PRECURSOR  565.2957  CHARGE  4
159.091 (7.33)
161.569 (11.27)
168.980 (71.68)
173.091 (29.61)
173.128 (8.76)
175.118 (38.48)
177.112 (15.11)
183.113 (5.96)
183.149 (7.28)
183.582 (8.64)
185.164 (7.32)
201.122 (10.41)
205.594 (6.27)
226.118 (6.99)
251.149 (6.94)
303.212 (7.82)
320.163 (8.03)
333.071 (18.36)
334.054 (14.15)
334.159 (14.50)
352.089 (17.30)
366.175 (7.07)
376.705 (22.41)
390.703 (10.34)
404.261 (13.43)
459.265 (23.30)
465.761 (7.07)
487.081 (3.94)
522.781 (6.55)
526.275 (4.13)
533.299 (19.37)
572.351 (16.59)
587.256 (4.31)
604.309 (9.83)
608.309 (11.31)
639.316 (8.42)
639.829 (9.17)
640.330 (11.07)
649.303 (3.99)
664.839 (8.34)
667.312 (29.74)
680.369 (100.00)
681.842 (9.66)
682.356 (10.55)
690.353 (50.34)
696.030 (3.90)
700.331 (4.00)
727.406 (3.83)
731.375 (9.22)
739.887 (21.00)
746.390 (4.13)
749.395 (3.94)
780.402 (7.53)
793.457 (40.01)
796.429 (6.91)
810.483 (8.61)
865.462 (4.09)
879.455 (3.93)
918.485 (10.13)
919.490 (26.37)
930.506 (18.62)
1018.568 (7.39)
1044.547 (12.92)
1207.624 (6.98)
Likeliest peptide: TANKDHLVTAYNHLFETKR
Posterior probability: 99%
Calculated monoisotopic mass: 2257.1604 Da
Precursor error: -2.9 ppm
Explained intensity: 61%
Backbone bonds with an ion: 14 of 18
Protein: peptidylprolyl isomerase (FKBP3, F7G0S7)
Location: 63-81
Species: Macaca mulatta
Annotated peaks:
159.091 (7.33) (none)
161.569 (11.27) (none)
168.980 (71.68) (none)
173.091 (29.61) (b(2))
173.128 (8.76) (VT-CO internal)
175.118 (38.48) (y(1))
177.112 (15.11) (none)
183.113 (5.96) (VT-H2O internal)
183.149 (7.28) (none)
183.582 (8.64) (none)
185.164 (7.32) (none)
201.122 (10.41) (VT internal)
205.594 (6.27) (none)
226.118 (6.99) (none)
251.149 (6.94) (HL internal)
303.212 (7.82) (y(2))
320.163 (8.03) (none)
333.071 (18.36) (none)
334.054 (14.15) (none)
334.159 (14.50) (b(6)(2+))
352.089 (17.30) (none)
366.175 (7.07) (DHL internal)
376.705 (22.41) (none)
390.703 (10.34) (b(7)(2+))
404.261 (13.43) (y(3))
459.265 (23.30) (none)
465.761 (7.07) (y(7)(2+))
487.081 (3.94) (none)
522.781 (6.55) (y(8)(2+))
526.275 (4.13) (b(10)(2+))
533.299 (19.37) (y(4))
572.351 (16.59) (none)
587.256 (4.31) (none)
604.309 (9.83) (y(9)(2+))
608.309 (11.31) (none)
639.316 (8.42) (a(6))
639.829 (9.17) (y(10)(2+))
640.330 (11.07) (y(10)(2+)+i)
649.303 (3.99) (b(6)-H2O)
664.839 (8.34) (b(12)(2+))
667.312 (29.74) (b(6))
680.369 (100.00) (y(5))
681.842 (9.66) (y(11)-NH3(2+))
682.356 (10.55) (none)
690.353 (50.34) (y(11)(2+))
696.030 (3.90) (y(17)(3+))
700.331 (4.00) (none)
727.406 (3.83) (none)
731.375 (9.22) (y(12)-NH3(2+))
739.887 (21.00) (y(12)(2+))
746.390 (4.13) (none)
749.395 (3.94) (none)
780.402 (7.53) (b(7))
793.457 (40.01) (y(6))
796.429 (6.91) (y(13)(2+))
810.483 (8.61) (none)
865.462 (4.09) (none)
879.455 (3.93) (b(8))
918.485 (10.13) (none)
919.490 (26.37) (none)
930.506 (18.62) (y(7))
1018.568 (7.39) (none)
1044.547 (12.92) (y(8))
1207.624 (6.98) (y(9))

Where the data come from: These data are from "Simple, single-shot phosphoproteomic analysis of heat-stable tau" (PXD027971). Species listed for the study: Macaca mulatta and Rattus norvegicus. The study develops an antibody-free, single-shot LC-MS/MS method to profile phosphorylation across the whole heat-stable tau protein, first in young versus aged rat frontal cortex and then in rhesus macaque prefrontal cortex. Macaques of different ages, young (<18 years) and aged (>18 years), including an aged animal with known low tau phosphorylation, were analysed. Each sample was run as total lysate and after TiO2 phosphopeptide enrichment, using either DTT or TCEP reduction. The sample: material: dorsolateral prefrontal cortex; time: 25.3 years of age; age group: aged; extract: heat-stable fraction, total lysate (unenriched). Cleaved with trypsin. The peptides were measured on Q Exactive.